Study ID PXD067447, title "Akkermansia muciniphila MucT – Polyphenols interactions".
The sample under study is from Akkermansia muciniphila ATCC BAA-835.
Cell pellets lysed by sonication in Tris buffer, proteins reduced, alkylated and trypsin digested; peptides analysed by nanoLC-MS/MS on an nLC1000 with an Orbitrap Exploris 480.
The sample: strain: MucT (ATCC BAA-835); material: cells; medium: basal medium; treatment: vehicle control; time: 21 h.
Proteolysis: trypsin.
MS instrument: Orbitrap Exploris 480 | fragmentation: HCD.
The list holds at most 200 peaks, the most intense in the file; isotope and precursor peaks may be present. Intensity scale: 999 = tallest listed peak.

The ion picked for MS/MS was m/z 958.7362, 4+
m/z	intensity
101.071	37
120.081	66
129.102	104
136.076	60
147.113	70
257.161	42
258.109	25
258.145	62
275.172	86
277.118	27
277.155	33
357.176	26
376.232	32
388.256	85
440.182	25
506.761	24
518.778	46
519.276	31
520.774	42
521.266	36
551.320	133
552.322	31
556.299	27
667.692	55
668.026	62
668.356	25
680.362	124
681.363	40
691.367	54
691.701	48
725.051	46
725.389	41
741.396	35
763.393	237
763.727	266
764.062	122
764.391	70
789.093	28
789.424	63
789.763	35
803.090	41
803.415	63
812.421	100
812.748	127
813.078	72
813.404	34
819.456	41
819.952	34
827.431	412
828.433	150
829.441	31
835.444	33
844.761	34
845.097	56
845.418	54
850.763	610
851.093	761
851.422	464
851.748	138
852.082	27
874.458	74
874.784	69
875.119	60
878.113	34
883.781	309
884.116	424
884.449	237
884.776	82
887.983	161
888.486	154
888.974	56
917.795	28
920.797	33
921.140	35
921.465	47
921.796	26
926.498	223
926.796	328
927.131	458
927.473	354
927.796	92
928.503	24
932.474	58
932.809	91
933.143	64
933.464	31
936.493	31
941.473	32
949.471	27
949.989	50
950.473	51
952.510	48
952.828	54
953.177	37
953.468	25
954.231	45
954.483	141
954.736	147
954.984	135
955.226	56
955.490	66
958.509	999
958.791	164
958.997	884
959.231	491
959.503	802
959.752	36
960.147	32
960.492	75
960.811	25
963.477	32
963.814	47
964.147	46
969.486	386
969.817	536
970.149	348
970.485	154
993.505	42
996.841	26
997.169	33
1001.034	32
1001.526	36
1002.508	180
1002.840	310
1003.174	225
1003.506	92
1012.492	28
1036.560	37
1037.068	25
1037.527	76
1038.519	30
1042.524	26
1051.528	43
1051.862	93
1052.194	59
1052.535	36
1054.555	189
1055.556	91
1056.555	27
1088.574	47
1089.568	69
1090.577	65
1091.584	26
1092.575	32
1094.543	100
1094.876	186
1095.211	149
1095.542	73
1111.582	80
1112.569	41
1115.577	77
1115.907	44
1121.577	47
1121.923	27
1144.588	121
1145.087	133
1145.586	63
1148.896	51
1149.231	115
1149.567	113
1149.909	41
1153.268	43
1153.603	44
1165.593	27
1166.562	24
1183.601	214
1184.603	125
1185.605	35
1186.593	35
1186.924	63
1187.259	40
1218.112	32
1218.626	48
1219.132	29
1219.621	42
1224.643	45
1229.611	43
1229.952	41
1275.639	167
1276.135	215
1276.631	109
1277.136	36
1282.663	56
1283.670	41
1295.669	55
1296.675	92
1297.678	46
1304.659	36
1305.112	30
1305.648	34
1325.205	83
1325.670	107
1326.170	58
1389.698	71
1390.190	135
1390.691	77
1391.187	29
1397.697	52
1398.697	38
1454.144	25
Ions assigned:
101.071 → immonium Q
120.081 → immonium F
129.102 → a_2
136.076 → immonium Y
147.113 → y_1
257.161 → y_2-H2O
258.109 → internal-EQ
258.145 → y_2-NH3
275.172 → y_2
277.118 → internal-FE
277.155 → internal-YI
357.176 → internal-VEQ
388.256 → y_3
440.182 → internal-FEY
518.778 → y_8-H2O 2+
519.276 → y_8-H2O 2+ isotope
520.774 → b_10 2+
551.320 → y_4
552.322 → y_4 isotope
556.299 → b_11 2+
667.692 → b_18 3+
668.026 → b_18 3+ isotope
668.356 → b_18 3+ 2nd isotope
680.362 → y_5
681.363 → y_5 isotope
691.367 → b_19 3+
691.701 → b_19 3+ isotope
725.051 → b_20 3+
725.389 → b_20 3+ isotope
741.396 → b_7
763.393 → b_21 3+
763.727 → b_21 3+ isotope
764.062 → b_21 3+ 2nd isotope
764.391 → b_21 3+ 3rd isotope
812.421 → b_22 3+
819.456 → b_15 2+
819.952 → b_15 2+ isotope
827.431 → y_6
828.433 → y_6 isotope
829.441 → y_6 2nd isotope
850.763 → b_23 3+
851.093 → b_23 3+ isotope
851.422 → b_23 3+ 2nd isotope
883.781 → b_24 3+
884.116 → b_24 3+ isotope
884.449 → b_24 3+ 2nd isotope
884.776 → b_24 3+ 3rd isotope
887.983 → b_16 2+
888.486 → b_16 2+ isotope
926.498 → y_7
926.796 → b_25 3+
927.131 → b_25 3+ isotope
927.473 → b_25 3+ 2nd isotope
954.231 → p-H2O 4+
954.483 → p-NH3 4+
954.736 → p-NH3 4+ isotope
954.984 → p-NH3 4+ 2nd isotope
955.226 → p-NH3 4+ 3rd isotope
969.486 → b_9
970.485 → b_9 isotope
1001.034 → b_18 2+
1002.508 → b_27 3+
1002.840 → b_27 3+ isotope
1003.174 → b_27 3+ 2nd isotope
1003.506 → b_27 3+ 3rd isotope
1036.560 → b_19 2+
1037.068 → b_19 2+ isotope
1037.527 → y_8-NH3
1051.528 → b_28 3+
1051.862 → b_28 3+ isotope
1052.194 → b_28 3+ 2nd isotope
1052.535 → b_28 3+ 3rd isotope
1054.555 → y_8
1055.556 → y_8 isotope
1056.555 → y_8 2nd isotope
1094.543 → b_29 3+
1094.876 → b_29 3+ isotope
1095.211 → b_29 3+ 2nd isotope
1095.542 → b_29 3+ 3rd isotope
1111.582 → b_11
1144.588 → b_21 2+
1145.087 → b_21 2+ isotope
1145.586 → b_21 2+ 2nd isotope
1148.896 → b_30 3+
1149.231 → b_30 3+ isotope
1149.567 → b_30 3+ 2nd isotope
1149.909 → b_30 3+ 3rd isotope
1165.593 → y_9-H2O
1166.562 → y_9-NH3
1183.601 → y_9
1184.603 → y_9 isotope
1185.605 → y_9 2nd isotope
1186.593 → b_31 3+
1186.924 → b_31 3+ isotope
1187.259 → b_31 3+ 2nd isotope
1218.112 → b_22 2+
1224.643 → b_12
1275.639 → b_23 2+
1276.135 → b_23 2+ isotope
1276.631 → b_23 2+ 2nd isotope
1277.136 → b_23 2+ 3rd isotope
1282.663 → y_10
1283.670 → y_10 isotope
1304.659 → y_21 2+
1389.698 → b_25 2+
1390.190 → b_25 2+ isotope
1390.691 → b_25 2+ 2nd isotope
1391.187 → b_25 2+ 3rd isotope
1397.697 → y_11
1398.697 → y_11 isotope
Best hit: VGALRDEVEAAIKERHPEATDFDVEQVFEYIQK - high
PTMs: none
Monoisotopic mass: 3830.9115 Da
Mass error: +1.1 ppm
Cleavages seen: 22 of 32
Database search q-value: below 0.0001
Protein match: Polyribonucleotide nucleotidyltransferase (pnp, B2UNA9)
Location: 269-301
Species: Akkermansia muciniphila
Measured neutral mass: 3830.916 Da
Order taken from the database: V1-E7, V8-E9, K13-R15, P17-E18